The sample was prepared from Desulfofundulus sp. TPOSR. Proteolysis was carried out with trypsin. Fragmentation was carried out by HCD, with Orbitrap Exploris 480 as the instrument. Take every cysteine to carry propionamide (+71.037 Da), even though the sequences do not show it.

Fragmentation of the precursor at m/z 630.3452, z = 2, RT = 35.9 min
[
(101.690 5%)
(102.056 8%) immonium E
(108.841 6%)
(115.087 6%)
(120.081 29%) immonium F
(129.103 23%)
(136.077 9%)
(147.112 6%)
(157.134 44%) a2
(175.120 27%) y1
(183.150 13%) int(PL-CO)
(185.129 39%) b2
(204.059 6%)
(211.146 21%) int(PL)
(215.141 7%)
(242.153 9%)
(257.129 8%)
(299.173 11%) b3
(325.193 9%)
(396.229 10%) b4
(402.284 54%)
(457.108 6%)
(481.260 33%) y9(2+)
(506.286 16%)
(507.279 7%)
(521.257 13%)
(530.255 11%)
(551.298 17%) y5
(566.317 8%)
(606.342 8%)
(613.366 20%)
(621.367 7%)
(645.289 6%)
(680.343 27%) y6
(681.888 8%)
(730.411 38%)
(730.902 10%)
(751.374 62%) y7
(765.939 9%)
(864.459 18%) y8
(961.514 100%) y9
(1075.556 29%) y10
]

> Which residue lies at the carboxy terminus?
Arginine (R).

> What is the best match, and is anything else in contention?
ALNPLAEAFGTR
ID confidence: 99%

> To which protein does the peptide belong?
DUF3786 domain-containing protein (SAMN02745219_00942, A0A1M6DKE7, Desulfofundulus thermosubterraneus), residues 110 to 121.

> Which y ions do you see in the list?
y1, y5, y6, y7, y8, y9 and y10.

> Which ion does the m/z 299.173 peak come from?
The peak at m/z 299.173 is b3: the first 3 residues (ALN), charge 1+.

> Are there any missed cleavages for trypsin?
There are none.